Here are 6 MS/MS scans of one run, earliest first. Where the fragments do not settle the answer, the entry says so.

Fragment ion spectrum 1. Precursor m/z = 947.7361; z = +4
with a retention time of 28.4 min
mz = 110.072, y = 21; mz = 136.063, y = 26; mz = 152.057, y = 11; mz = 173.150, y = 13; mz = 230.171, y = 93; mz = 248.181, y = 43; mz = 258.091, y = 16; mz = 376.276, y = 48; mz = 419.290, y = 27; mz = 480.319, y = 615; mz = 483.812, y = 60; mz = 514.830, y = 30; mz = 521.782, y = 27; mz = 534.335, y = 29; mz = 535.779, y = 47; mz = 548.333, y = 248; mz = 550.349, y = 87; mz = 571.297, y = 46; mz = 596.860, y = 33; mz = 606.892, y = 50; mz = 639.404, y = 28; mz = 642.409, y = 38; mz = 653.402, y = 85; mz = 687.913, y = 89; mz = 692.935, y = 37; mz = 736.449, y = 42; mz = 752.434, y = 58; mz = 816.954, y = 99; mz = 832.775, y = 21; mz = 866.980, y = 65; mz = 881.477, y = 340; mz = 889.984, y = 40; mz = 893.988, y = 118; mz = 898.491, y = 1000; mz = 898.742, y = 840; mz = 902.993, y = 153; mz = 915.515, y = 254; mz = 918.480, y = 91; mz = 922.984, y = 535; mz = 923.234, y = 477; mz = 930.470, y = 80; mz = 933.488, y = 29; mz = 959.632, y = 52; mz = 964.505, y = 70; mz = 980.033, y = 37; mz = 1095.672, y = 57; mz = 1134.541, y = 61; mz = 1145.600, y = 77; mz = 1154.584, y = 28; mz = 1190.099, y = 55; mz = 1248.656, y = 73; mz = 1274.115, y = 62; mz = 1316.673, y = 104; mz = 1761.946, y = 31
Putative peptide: [+229.1629]-HIK[+229.1629]EEPLS[+79.9663]EEEPC[+57.0215]TSTAIAS[+79.9663]PEK[+229.1629]K[+229.1629] at M+1
Probability: 99%
Molecular formula: C147[13C]16H270N34[15N]4O57P2S | From protein: Nucleolar protein 58 (NOP58, Q9Y2X3)
Assignments:
376.28  y1
959.63  y4
964.51  y13(2+)
480.32  b2
419.29  b3(2+)
483.81  b4(2+)
548.33  b5(2+)
596.86  b6(2+)
653.40  b7(2+)
930.47  b11(2+)
514.83  y5-H3PO4(2+)
550.35  y6-H3PO4(2+)
606.89  y7-H3PO4(2+)
642.41  y8-H3PO4(2+)
692.94  y9-H3PO4(2+)
736.45  y10-H3PO4(2+)
915.52  y13-H3PO4(2+)
980.03  y14-H3PO4(2+)
687.91  b8-H3PO4(2+)
752.43  b9-H3PO4(2+)
816.95  b10-H3PO4(2+)
1761.95  b11-H3PO4
881.48  b11-H3PO4(2+)
1154.58  b16-H3PO4(2+)
1190.10  b17-H3PO4(2+)
922.98  p-H3PO4(4+)
258.09  int PC[+57.0215]
110.07  imm H
230.17  cleaved tag
923.23  p-H3PO4(4+) iso1

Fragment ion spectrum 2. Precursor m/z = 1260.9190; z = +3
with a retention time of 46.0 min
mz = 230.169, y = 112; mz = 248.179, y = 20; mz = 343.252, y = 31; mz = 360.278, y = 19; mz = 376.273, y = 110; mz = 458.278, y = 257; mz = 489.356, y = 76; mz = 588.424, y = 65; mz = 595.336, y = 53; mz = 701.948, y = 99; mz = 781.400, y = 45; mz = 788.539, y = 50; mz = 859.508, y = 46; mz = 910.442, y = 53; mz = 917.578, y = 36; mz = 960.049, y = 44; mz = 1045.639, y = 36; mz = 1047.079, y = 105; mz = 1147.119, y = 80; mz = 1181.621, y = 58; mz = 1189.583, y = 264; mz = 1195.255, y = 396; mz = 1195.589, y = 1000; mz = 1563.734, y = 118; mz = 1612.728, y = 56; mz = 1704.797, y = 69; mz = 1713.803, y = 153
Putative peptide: [+229.1629]-LDHGEES[+79.9663]NES[+79.9663]AESSSNWEK[+229.1629]QESIVLK[+229.1629] at M+1
Probability: 50%
Next best: [+229.1629]-LDHGEES[+79.9663]N[+0.9840]ES[+79.9663]AESSSNWEK[+229.1629]QESIVLK[+229.1629] (35%)
Deamidation and a 13C precursor both add about 1 Da.
From protein: SWI/SNF-related matrix-associated actin-dependent regulator of chromatin subfamily A containing DEAD/H box 1 (SMARCAD1, Q9H4L7)
Assignments, assuming the first:
376.27  y1
489.36  y2
588.42  y3
788.54  y5
917.58  y6
1045.64  y7
701.95  y8(2+)
859.51  y10(2+)
960.05  y12(2+)
1047.08  y14(2+)
1147.12  y16(2+)
343.25  b1
458.28  b2
595.34  b3
781.40  b5
910.44  b6
1181.62  y17-H3PO4(2+)
230.17  cleaved tag

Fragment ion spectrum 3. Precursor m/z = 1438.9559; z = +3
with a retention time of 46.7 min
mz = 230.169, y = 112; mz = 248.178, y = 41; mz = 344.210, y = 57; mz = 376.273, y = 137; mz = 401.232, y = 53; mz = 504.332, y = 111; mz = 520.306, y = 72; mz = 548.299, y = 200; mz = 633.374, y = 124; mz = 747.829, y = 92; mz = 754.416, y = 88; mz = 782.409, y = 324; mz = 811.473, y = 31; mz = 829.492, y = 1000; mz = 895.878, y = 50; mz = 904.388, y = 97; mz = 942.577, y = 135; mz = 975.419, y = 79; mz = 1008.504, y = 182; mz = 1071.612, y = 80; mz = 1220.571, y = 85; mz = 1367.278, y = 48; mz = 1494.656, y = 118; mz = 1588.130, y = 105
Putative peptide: [+229.1629]-NGFPHPEPDC[+57.0215]NPSEAASEES[+79.9663]NS[+79.9663]EIEQEIPVEQK[+229.1629] at M+2
Probability: 20%
Next best: [+229.1629]-NGFPHPEPDC[+57.0215]NPSEAAS[+79.9663]EESNS[+79.9663]EIEQEIPVEQK[+229.1629] at M+2 (20%); [+229.1629]-NGFPHPEPDC[+57.0215]NPSEAAS[+79.9663]EES[+79.9663]NSEIEQEIPVEQK[+229.1629] at M+2 (20%); [+229.1629]-NGFPHPEPDC[+57.0215]NPSEAAS[+79.9663]EES[+79.9663]N[+0.9840]SEIEQEIPVEQK[+229.1629] at M+1 (10%)
Assignments, assuming the first:
376.27  y1
504.33  y2
633.37  y3
829.49  y5
942.58  y6
1071.61  y7
344.21  b1
401.23  b2
548.30  b3
782.41  b5
1008.50  b7
1220.57  b9
1494.66  b11
747.83  b11(2+)
904.39  b14(2+)
975.42  b16(2+)
811.47  y5-H2O
895.88  b14-NH3(2+)
520.31  a3
754.42  a5
230.17  cleaved tag

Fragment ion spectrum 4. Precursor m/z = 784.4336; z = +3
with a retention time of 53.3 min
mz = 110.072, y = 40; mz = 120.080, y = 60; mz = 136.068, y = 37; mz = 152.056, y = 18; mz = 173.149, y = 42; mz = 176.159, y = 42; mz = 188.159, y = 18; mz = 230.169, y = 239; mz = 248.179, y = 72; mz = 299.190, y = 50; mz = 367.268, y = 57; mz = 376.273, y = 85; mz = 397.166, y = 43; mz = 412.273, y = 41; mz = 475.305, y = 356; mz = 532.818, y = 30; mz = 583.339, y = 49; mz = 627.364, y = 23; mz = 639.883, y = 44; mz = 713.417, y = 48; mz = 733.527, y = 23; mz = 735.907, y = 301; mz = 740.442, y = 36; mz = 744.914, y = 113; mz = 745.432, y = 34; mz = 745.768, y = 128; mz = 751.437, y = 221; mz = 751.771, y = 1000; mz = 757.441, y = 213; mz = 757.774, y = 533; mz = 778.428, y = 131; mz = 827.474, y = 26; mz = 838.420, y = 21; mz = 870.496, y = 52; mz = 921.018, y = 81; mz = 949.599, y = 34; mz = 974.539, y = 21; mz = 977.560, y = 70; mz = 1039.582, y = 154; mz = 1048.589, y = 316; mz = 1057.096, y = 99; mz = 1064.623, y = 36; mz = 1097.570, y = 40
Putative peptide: [+229.1629]-S[+79.9663]LTNLSFLTDSEK[+229.1629]K[+229.1629] at M+1
Probability: 99%
Molecular formula: C93[13C]12H176N20[15N]3O34P | From protein: Neuron navigator 1 (NAV1, Q8NEY1)
Assignments:
376.27  y1
733.53  y2
367.27  y2(2+)
949.60  y4
475.31  y4(2+)
1064.62  y5
532.82  y5(2+)
583.34  y6(2+)
639.88  y7(2+)
713.42  y8(2+)
870.50  y11(2+)
921.02  y12(2+)
977.56  y13(2+)
397.17  b1
838.42  b5
412.27  b2-H3PO4
627.36  b4-H3PO4
740.44  b5-H3PO4
827.47  b6-H3PO4
974.54  b7-H3PO4
751.44  p-H3PO4(3+)
120.08  imm F
230.17  cleaved tag
751.77  p-H3PO4(3+) iso1

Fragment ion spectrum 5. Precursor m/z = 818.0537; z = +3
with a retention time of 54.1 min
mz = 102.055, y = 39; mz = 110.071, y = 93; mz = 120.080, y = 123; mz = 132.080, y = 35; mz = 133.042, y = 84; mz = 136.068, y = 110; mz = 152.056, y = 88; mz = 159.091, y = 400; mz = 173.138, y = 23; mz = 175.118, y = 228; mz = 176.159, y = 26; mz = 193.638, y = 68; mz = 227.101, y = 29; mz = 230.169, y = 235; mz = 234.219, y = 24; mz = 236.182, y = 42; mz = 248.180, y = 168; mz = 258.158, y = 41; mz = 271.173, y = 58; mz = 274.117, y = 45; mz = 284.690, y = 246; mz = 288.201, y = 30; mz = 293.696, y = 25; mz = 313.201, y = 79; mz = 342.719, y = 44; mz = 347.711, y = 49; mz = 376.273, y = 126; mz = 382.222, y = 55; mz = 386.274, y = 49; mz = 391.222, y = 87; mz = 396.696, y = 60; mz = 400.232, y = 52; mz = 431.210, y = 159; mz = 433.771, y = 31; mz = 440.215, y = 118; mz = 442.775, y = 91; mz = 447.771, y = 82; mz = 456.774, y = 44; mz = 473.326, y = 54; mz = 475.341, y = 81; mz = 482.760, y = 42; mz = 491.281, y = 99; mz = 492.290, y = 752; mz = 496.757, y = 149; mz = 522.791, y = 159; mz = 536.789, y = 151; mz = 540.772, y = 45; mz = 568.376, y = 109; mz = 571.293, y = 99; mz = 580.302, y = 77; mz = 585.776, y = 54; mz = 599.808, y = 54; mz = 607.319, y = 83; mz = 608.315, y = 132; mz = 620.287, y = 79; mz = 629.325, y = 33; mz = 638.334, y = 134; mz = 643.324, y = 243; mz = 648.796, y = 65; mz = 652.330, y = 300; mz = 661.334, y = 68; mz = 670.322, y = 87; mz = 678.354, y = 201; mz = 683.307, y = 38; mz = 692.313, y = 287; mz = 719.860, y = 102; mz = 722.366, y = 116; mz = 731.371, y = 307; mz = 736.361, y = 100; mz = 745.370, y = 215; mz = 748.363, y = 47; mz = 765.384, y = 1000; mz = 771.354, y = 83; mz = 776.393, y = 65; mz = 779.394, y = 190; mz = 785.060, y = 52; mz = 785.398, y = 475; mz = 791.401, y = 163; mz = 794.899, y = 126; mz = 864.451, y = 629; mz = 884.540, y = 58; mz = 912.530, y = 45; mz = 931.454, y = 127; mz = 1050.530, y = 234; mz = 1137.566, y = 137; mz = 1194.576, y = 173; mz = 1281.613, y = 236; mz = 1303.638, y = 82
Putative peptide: [+229.1629]-RLS[+79.9663]GSSLC[+57.0215]SGSWVSADGFLR at M+1
Probability: 90%
Molecular formula: C99[13C]4H165N29[15N]O35PS | From protein: Pre-mRNA-processing factor 40 homolog A (PRPF40A, O75400)
Assignments:
175.12  y1
288.20  y2
492.29  y4
607.32  y5
678.35  y6
765.38  y7
864.45  y8
1050.53  y9
1137.57  y10
1194.58  y11
1281.61  y12
193.64  b1(2+)
585.78  b8(2+)
271.17  y2-NH3
748.36  y7-NH3
568.38  b3-H3PO4
284.69  b3-H3PO4(2+)
313.20  b4-H3PO4(2+)
396.70  b5-H2O(2+)
400.23  b6-H3PO4(2+)
440.22  b6-H2O(2+)
456.77  b7-H3PO4(2+)
496.76  b7-H2O(2+)
536.79  b8-H3PO4(2+)
580.30  b9-H3PO4(2+)
620.29  b9-H2O(2+)
648.80  b10-H2O(2+)
652.33  b11-H3PO4(2+)
692.31  b11-H2O(2+)
745.37  b12-H3PO4(2+)
794.90  b13-H3PO4(2+)
931.45  b16-H3PO4(2+)
785.06  p-H3PO4(3+)
274.12  int SW
120.08  imm F
133.04  imm C(cam)
159.09  imm W
230.17  cleaved tag
785.40  p-H3PO4(3+) iso1

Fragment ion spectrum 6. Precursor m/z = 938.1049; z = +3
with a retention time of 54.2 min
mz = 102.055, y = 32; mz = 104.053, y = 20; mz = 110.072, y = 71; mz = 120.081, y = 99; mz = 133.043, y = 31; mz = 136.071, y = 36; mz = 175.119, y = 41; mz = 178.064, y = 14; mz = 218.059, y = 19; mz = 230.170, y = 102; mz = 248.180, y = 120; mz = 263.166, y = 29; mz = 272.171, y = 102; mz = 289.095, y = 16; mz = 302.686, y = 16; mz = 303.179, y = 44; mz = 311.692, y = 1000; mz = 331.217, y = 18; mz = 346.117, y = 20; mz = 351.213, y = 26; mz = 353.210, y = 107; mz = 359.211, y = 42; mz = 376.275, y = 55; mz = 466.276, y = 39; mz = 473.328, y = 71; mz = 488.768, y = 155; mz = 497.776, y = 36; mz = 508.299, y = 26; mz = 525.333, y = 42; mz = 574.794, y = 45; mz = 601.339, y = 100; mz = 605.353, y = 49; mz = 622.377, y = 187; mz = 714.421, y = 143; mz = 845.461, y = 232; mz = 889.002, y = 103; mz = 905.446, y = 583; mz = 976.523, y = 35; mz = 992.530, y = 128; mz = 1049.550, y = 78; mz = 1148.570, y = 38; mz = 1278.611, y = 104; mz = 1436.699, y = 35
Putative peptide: [+229.1629]-ELELMFGC[+57.0215]QVEGDAAET[+79.9663]PPRPR at M+1
Probability: 98%
Molecular formula: C114[13C]4H189N31[15N]O41PS2 | From protein: Dual specificity mitogen-activated protein kinase kinase 1 (MAP2K1, Q02750)
Assignments:
175.12  y1
272.17  y2
263.17  y4(2+)
622.38  y5
311.69  y5(2+)
359.21  b1
601.34  b3
714.42  b4
845.46  b5
992.53  b6
1049.55  b7
1436.70  b10
508.30  y4-NH3
605.35  y5-NH3
303.18  y5-NH3(2+)
353.21  y6-H3PO4(2+)
976.52  y9-H3PO4
488.77  y9-H3PO4(2+)
1148.57  y11-H3PO4
574.79  y11-H3PO4(2+)
331.22  a1
218.06  int GC[+57.0215]
289.10  int C[+57.0215]Q
346.12  int GC[+57.0215]Q
351.21  int PPR
102.06  imm E
104.05  imm M
120.08  imm F
133.04  imm C(cam)
230.17  cleaved tag

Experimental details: Sample: Homo sapiens. Sample conditions: strain: NCI-H1155; material: cells; health: lung cancer cell line; dose: 1 µM; time: 3 h; extract: IMAC phosphopeptide enrichment; tmt channels: DMSO vehicle, foretinib, cabozantinib (duplicates each). The digesting enzyme was trypsin. MS/MS acquired on Q Exactive.